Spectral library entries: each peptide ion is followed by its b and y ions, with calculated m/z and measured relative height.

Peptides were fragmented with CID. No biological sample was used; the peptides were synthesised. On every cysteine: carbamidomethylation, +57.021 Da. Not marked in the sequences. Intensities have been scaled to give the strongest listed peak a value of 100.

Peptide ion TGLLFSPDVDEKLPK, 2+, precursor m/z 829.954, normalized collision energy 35
<pre>
> 244.1656 4.2 [y2]
> 272.1605 8.3 [b3]
> 357.2496 8.3 [y3]
> 385.2445 6.2 [b4]
> 472.2584 4.2 [y8^2+]
> 485.3446 4.2 [y4]
> 520.7848 4.2 [y9^2+]
> 532.3130 6.2 [b5]
> 564.3008 4.2 [y10^2+]
> 614.3872 6.2 [y5]
> 619.3450 6.2 [b6]
> 637.8350 12.5 [y11^2+]
> 651.8325 100.0 [b12^2+]
> 694.3770 22.9 [y12^2+]
> 708.3745 4.2 [b13^2+]
> 716.3978 16.7 [b7]
> 729.4141 8.3 [y6]
> 750.9191 8.3 [y13^2+]
> 756.9009 2.1 [b14^2+]
> 779.4298 4.2 [y14^2+]
> 943.5095 4.2 [y8]
> 1040.5623 64.6 [y9]
> 1045.5200 4.2 [b10]
> 1127.5942 60.4 [y10]
> 1174.5626 4.2 [b11]
> 1274.6627 29.2 [y11]
> 1302.6576 27.1 [b12]
> 1387.7467 4.2 [y12]
> 1415.7417 18.8 [b13]
> 1512.7944 4.2 [b14]
</pre>

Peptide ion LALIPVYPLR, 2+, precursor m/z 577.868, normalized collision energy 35
<pre>
> 185.1284 2.0 [b2]
> 298.2125 23.0 [b3]
> 372.7238 6.0 [y6^2+]
> 385.2558 2.0 [y3]
> 411.2966 38.0 [b4]
> 429.2658 4.0 [y7^2+]
> 485.8078 2.0 [y8^2+]
> 548.3191 2.0 [y4]
> 744.4403 100.0 [y6]
> 770.4811 1.0 [b7]
> 857.5244 4.0 [y7]
> 970.6084 2.0 [y8]
</pre>

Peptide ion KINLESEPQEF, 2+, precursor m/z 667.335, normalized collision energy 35
<pre>
> 295.1288 4.0 [y2]
> 356.2292 4.0 [b3]
> 423.1874 1.0 [y3]
> 456.2453 1.0 [b8^2+]
> 469.3133 14.0 [b4]
> 520.2402 82.0 [y4]
> 584.7958 100.0 [b10^2+]
> 598.3559 28.0 [b5]
> 649.2828 18.0 [y5]
> 685.3879 12.0 [b6]
> 736.3148 15.0 [y6]
> 814.4305 95.0 [b7]
> 865.3574 12.0 [y7]
> 911.4833 3.0 [b8]
> 978.4415 3.0 [y8]
> 1039.5419 30.0 [b9]
> 1092.4844 3.0 [y9]
> 1168.5845 8.0 [b10]
> 1205.5685 1.0 [y10]
</pre>

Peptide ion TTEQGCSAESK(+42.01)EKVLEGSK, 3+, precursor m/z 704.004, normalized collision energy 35
<pre>
> 203.1026 1.0 [b2]
> 291.1663 2.0 [y3]
> 332.1452 2.0 [b3]
> 380.7318 3.0 [y7^2+]
> 420.2089 1.0 [y4]
> 460.2038 4.0 [b4]
> 517.2253 2.0 [b5]
> 530.3058 1.0 [y9^2+]
> 533.2930 2.0 [y5]
> 573.8219 8.0 [y10^2+]
> 611.2562 2.0 [b11^2+]
> 632.3614 2.0 [y6]
> 638.3432 9.0 [y11^2+]
> 673.8618 11.0 [y12^2+]
> 675.7775 4.0 [b12^2+]
> 677.2559 9.0 [b6]
> 717.3777 13.0 [y13^2+]
> 760.4564 2.0 [y7]
> 764.2880 2.0 [b7]
> 789.3593 1.0 [b14^2+]
> 797.3931 18.0 [y14^2+]
> 825.9038 88.0 [y15^2+]
> 889.9331 56.0 [y16^2+]
> 910.4225 1.0 [b16^2+]
> 954.4544 100.0 [y17^2+]
> 1004.9782 2.0 [y18^2+]
</pre>

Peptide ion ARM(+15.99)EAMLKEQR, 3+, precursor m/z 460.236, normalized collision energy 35
<pre>
> 175.1190 16.7 [y1]
> 280.6612 25.0 [y4^2+]
> 303.1775 100.0 [y2]
> 337.2032 25.0 [y5^2+]
> 410.1962 16.7 [b7^2+]
> 432.2201 100.0 [y3]
> 438.2420 75.0 [y7^2+]
> 504.2235 50.0 [b4]
> 538.7650 66.7 [b9^2+]
> 560.3151 91.7 [y4]
> 575.2606 33.3 [b5]
> 576.2810 16.7 [y9^2+]
> 602.7943 33.3 [b10^2+]
> 673.3992 41.7 [y5]
> 706.3011 50.0 [b6]
> 819.3851 50.0 [b7]
</pre>

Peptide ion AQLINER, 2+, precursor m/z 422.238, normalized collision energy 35
<pre>
> 175.1190 5.0 [y1]
> 200.1030 48.0 [b2]
> 304.1616 3.0 [y2]
> 313.1870 30.0 [b3]
> 322.6899 1.0 [y5^2+]
> 386.7192 6.0 [y6^2+]
> 418.2045 5.0 [y3]
> 531.2885 45.0 [y4]
> 540.3140 1.0 [b5]
> 644.3726 100.0 [y5]
</pre>

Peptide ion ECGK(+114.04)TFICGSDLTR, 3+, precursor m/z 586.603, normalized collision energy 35
<pre>
> 175.1190 2.0 [y1]
> 276.1666 6.0 [y2]
> 290.0805 3.0 [b2]
> 296.1585 1.0 [y5^2+]
> 324.6692 2.0 [y6^2+]
> 345.6474 3.0 [b5^2+]
> 389.2507 12.0 [y3]
> 404.6845 62.0 [y7^2+]
> 419.1816 2.0 [b6^2+]
> 461.2266 51.0 [y8^2+]
> 475.7237 15.0 [b7^2+]
> 504.2776 17.0 [y4]
> 534.7607 17.0 [y9^2+]
> 555.7390 10.0 [b8^2+]
> 591.3097 4.0 [y5]
> 627.7657 3.0 [b10^2+]
> 648.3311 100.0 [y6]
> 685.2792 5.0 [b11^2+]
> 690.2875 3.0 [b5]
> 706.3536 6.0 [y11^2+]
> 734.8643 49.0 [y12^2+]
> 741.8212 1.0 [b12^2+]
> 792.3451 9.0 [b13^2+]
> 808.3618 89.0 [y7]
> 814.8796 3.0 [y13^2+]
> 837.3560 5.0 [b6]
> 921.4459 12.0 [y8]
> 950.4400 4.0 [b7]
</pre>

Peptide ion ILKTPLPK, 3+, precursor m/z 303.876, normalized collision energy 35
<pre>
> 122.5864 1.1 [y2^2+]
> 147.1128 3.2 [y1]
> 227.1754 23.2 [b2]
> 228.6627 8.4 [b4^2+]
> 244.1656 45.3 [y2]
> 277.1891 7.4 [b5^2+]
> 278.1787 3.2 [y5^2+]
> 333.7311 29.5 [b6^2+]
> 342.2262 45.3 [y6^2+]
> 355.2704 7.4 [b3]
> 357.2496 3.2 [y3]
> 398.7682 100.0 [y7^2+]
> 454.3024 9.5 [y4]
> 456.3181 3.2 [b4]
> 553.3708 3.2 [b5]
> 555.3501 4.2 [y5]
</pre>

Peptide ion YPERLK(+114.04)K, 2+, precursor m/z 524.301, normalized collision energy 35
<pre>
> 261.1234 19.0 [b2]
> 329.7216 2.0 [y4^2+]
> 330.1792 7.0 [b5^2+]
> 389.2507 56.0 [y2]
> 390.1660 27.0 [b3]
> 394.2429 7.0 [y5^2+]
> 442.7693 9.0 [y6^2+]
> 451.2481 16.0 [b6^2+]
> 502.3347 100.0 [y3]
> 546.2671 12.0 [b4]
> 658.4359 21.0 [y4]
> 659.3511 12.0 [b5]
> 787.4785 22.0 [y5]
> 884.5312 8.0 [y6]
> 901.4890 35.0 [b6]
</pre>